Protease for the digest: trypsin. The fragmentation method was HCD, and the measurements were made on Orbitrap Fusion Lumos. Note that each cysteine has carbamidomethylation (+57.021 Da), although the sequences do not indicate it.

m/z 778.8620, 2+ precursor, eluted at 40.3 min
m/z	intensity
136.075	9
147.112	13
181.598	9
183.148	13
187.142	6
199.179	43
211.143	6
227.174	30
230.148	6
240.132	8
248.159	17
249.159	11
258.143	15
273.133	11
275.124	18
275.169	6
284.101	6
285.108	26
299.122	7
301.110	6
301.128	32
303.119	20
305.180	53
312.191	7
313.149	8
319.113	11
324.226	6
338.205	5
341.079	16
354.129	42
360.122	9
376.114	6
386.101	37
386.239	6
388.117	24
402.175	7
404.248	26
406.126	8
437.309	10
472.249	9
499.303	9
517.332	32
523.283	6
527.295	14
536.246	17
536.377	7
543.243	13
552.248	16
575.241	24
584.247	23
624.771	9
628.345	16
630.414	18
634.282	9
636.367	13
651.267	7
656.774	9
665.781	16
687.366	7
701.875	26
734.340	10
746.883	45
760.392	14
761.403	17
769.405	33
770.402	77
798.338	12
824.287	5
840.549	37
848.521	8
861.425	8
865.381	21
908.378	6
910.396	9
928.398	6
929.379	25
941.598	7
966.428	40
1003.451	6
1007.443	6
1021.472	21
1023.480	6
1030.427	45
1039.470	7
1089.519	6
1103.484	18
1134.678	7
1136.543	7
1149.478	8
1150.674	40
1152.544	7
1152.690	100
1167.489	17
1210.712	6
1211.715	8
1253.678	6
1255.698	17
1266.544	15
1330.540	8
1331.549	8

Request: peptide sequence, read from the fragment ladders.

The precursor's neutral mass is 1555.709 Da, given m/z 778.8620 and charge 2+.

y series, reading in from the C-terminus, initial value water plus a proton (19.018):
y1 147.112: +128.094 = K
y2 275.169: +128.057 = Q
y4 536.246: +261.077 = a gap that fits C(+57.02) + T, or M(+15.99) + N (order open)
y5 651.267: +115.021 = D
y6 798.338: +147.071 = F
y7 929.379: +131.041 = M
y8 1030.427: +101.048 = T
y9 1167.489: +137.062 = H
y10 1330.540: +163.051 = Y
From the last y ion to the intact peptide (MH+): 226.18 = maybe L/I + L/I

b series read N-terminus first; origin at a proton (1.007):
b2 227.174: +226.167 = maybe L/I + L/I
b4 527.295: +300.121 = a gap that fits H + Y, or N + W (order open)
b5 628.345: +101.050 = T
b(n) 1021.472: +393.127 = an unresolved gap

Reading, N- to C-terminus: (226.167 Da)YHTMFD(261.077 Da)QK (unresolved stretches are given as masses).

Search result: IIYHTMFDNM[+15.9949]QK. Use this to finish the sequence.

226.167 Da is II, whose residues add up to 226.168.
261.077 Da is NM[+15.9949], whose residues add up to 261.078.
Its calculated mass is 1555.716 Da, and the precursor gives 1555.709.

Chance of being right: 99%
Assigned peaks:
m/z 136.075: Y immonium
m/z 147.112: y1
m/z 199.179: a2
m/z 227.174: b2
m/z 258.143: y2-NH3
m/z 275.169: y2
m/z 402.175: int. YHT
m/z 472.249: y4-CH4SO
m/z 499.303: a4
m/z 527.295: b4
m/z 536.246: y4
m/z 552.248: y9-CH4SO 2+
m/z 575.241: y9-H2O 2+
m/z 584.247: y9 2+
m/z 628.345: b5
m/z 651.267: y5
m/z 656.774: y10-H2O 2+
m/z 665.781: y10 2+
m/z 734.340: y6-CH4SO
m/z 798.338: y6
m/z 865.381: y7-CH4SO
m/z 929.379: y7
m/z 966.428: y8-CH4SO
m/z 1021.472: b8
m/z 1030.427: y8
m/z 1103.484: y9-CH4SO
m/z 1149.478: y9-H2O
m/z 1167.489: y9
m/z 1266.544: y10-CH4SO
m/z 1330.540: y10
m/z 1331.549: y10 isotope